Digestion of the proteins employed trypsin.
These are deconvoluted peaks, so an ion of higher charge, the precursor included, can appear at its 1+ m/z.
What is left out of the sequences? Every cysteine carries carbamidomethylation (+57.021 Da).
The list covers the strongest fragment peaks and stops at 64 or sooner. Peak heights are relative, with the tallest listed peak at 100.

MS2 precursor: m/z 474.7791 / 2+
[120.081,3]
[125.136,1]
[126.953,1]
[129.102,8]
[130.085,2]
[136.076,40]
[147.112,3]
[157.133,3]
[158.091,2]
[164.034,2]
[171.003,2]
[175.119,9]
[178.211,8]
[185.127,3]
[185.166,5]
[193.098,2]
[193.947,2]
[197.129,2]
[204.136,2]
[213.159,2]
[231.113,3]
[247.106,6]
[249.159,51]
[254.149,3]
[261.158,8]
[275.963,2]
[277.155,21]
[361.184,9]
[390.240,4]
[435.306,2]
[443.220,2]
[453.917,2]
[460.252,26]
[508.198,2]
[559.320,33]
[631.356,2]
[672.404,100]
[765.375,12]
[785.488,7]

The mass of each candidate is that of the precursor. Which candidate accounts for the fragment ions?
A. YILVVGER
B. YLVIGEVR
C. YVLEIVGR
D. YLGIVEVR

Option A, YILVVGER.

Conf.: confident, 99%
Labelled peaks: y6 672.404; a2 249.159; immonium Y 136.076; y5 559.320; y4 460.252; b2 277.155; y1 175.119; y3 361.184; y7 785.488; int LV-28 185.166; b3 390.240; int LV 213.159; y1-17 158.091